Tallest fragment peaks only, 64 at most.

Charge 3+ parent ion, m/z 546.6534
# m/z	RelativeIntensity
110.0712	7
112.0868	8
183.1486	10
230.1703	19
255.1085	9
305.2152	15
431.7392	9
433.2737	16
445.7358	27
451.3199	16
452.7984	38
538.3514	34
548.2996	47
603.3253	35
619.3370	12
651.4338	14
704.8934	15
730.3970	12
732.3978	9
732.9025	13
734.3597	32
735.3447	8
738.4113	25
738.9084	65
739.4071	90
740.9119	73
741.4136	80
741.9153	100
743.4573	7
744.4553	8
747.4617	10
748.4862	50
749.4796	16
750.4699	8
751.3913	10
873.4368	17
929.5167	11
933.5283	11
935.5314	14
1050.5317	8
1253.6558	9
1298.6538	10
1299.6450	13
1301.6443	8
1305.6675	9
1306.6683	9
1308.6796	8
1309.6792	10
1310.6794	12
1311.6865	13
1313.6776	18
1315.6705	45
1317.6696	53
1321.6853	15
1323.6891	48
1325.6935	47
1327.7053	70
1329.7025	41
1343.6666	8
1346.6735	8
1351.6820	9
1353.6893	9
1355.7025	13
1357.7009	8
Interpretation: (tmtpro)-QDADRPLSK(tmtpro) - 0.99
Elemental formula: C58[13C]14H122N16[15N]4O22
Calculated monoisotopic mass: 1636.9394 Da
Explained intensity: 22%
Backbone bonds with an ion: 8 of 8
Measured neutral mass: 1636.938 Da
Stretches of unproven order: none
What each peak is:
748.4862  y4
548.2996  b2
452.7984  y5++
538.3514  y2
734.3597  b4
445.7358  b5++
873.4368  b5-NH3
451.3199  y1
433.2737  b1
305.2152  whole tag
651.4338  y3
619.3370  b3
112.0868  Imm-R-NH3

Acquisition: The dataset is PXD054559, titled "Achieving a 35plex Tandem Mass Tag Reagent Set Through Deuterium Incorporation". Sample from Homo sapiens. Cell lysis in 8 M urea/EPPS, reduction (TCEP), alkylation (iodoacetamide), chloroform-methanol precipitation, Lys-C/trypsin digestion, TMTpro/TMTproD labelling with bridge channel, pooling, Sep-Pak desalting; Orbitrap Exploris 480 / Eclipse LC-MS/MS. Recorded for this sample: material: cells. The peptides come from proteins digested with trypsin. The method of fragmentation was HCD.